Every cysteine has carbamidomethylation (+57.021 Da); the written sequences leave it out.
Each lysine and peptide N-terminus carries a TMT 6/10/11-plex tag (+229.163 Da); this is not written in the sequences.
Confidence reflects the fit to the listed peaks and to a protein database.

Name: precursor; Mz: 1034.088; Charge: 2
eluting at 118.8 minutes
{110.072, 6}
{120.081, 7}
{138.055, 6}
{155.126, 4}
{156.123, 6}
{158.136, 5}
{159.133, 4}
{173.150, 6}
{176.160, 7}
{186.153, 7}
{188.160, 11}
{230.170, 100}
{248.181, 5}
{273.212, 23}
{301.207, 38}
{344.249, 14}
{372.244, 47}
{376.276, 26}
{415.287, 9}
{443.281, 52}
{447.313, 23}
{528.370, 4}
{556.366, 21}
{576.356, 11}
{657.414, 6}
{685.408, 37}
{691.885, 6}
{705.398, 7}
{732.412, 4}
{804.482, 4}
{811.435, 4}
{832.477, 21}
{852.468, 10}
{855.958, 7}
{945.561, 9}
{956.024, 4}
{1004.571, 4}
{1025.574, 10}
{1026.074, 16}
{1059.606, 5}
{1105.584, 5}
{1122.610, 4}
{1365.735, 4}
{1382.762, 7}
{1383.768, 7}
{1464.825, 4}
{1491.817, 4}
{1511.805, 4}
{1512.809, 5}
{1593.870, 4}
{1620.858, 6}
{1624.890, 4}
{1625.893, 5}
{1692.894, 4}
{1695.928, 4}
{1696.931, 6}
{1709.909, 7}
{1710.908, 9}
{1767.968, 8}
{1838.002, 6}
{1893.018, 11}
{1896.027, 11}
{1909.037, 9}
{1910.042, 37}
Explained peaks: 376.28 = y1+ +K | 447.31 = y2+ +A | 576.36 = y3+ +E | 705.40 = y4+ +E | 852.47 = y5+ +F | 1122.61 = y7+ +NR | 1382.76 = y9+ +FL | 691.89 = y9++ | 1511.81 = y10+ +E | 1624.89 = y11+ +L | 1695.93 = y12+ +A | 301.21 = b1+ +A | 372.24 = b2+ +A | 443.28 = b3+ +A | 556.37 = b4+ +L | 685.41 = b5+ +E | 832.48 = b6+ +F | 945.56 = b7+ +L | 1059.61 = b8+ +N | 1491.82 = b11+ +RFE | 1620.86 = b12+ +E | 1105.58 = y7-NH3+ | 1365.74 = y9-NH3+ | 273.21 = a1+ | 344.25 = a2+ | 415.29 = a3+ | 528.37 = a4+ | 657.41 = a5+ | 804.48 = a6+ | 1025.57 = prec-NH3++ | 120.08 = imm F | 230.17 = cleaved tag | 1026.07 = prec-NH3++ iso1 | 1383.77 = y9+ iso1 | 1512.81 = y10+ iso1 | 1625.89 = y11+ iso1 | 1696.93 = y12+ iso1
Top hit: AAALEFLNRFEEAK
Probability: 99%
Formula: C89[13C]8H153N21[15N]2O26
Calculated monoisotopic mass: 2066.1566 Da
Intensity explained: 74%
Backbone bonds with an ion: 13 of 13
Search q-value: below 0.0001
Taxon: Homo sapiens
Residues whose order the peaks leave open: none

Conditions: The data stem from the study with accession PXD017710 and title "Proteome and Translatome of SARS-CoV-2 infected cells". Material from Homo sapiens was analysed. The enzyme used for digestion was trypsin. MS/MS on Q Exactive HF, fragmentation by HCD.